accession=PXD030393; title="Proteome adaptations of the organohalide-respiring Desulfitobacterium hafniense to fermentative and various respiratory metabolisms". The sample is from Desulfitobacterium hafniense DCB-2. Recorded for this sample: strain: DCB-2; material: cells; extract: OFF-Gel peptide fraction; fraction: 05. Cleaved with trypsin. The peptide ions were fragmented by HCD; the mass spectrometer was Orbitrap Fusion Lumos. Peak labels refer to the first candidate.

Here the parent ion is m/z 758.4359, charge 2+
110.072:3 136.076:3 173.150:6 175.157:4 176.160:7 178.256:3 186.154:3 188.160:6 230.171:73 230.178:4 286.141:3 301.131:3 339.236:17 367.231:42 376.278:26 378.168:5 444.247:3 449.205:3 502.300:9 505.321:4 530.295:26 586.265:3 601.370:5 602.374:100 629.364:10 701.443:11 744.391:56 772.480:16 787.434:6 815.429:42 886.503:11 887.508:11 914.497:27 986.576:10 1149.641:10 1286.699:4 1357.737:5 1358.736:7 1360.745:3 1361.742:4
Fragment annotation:
| m/z | ion |
|---|---|
| 110.072 | Imm-H |
| 136.076 | Imm-Y |
| 230.171 | whole tag |
| 286.141 | int VDA |
| 339.236 | a1 |
| 367.231 | b1 |
| 376.278 | y1 |
| 378.168 | int YVD |
| 449.205 | int YVDA |
| 502.300 | a2 |
| 505.321 | y2 |
| 530.295 | b2 |
| 601.370 | a3 |
| 602.374 | y3 |
| 629.364 | b3 |
| 701.443 | y4 |
| 744.391 | b4 |
| 772.480 | y5 |
| 787.434 | a5 |
| 815.429 | b5 |
| 886.503 | a6 |
| 887.508 | y6 |
| 914.497 | b6 |
| 986.576 | y7 |
| 1149.641 | y8 |
Candidate: (+229.16)-HYVDAVPEK(+229.16)
Confidence: 0.99
Alternatives: none found
Molecular formula: C64[13C]8H112N14[15N]2O19
Calculated mass: 1514.8499 Da
Matched intensity: 89%
Bonds covered: 8 of 8
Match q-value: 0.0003
Protein: Proline--tRNA ligase (proS, B8FR28)
Position in protein: 368-376
Protein's organism: Desulfitobacterium hafniense
Neutral mass: 1514.857 Da